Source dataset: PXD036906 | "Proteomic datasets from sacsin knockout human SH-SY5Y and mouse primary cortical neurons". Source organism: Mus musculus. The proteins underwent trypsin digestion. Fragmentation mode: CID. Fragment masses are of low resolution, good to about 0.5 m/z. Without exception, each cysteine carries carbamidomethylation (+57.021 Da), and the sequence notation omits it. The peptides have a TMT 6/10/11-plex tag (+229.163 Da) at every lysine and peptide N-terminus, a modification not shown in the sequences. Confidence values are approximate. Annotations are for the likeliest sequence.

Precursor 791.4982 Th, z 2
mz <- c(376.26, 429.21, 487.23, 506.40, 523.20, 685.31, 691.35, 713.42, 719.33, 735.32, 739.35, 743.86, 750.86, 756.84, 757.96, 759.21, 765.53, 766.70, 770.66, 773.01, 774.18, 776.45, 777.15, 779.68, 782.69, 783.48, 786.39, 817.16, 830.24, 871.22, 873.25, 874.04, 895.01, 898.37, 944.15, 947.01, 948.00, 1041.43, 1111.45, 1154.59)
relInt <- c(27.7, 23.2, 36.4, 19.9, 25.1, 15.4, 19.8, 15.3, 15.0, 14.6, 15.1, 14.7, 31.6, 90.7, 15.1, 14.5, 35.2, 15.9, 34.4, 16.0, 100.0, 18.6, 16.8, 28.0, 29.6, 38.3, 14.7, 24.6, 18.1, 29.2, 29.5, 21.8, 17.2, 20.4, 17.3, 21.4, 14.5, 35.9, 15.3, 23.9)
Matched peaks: b2 +AQ = 429.21, b7 = 898.37, precursor-H2O++ = 782.69, precursor-NH3++ = 783.48
Best hit: AQLGLGEIVLAIR (possible)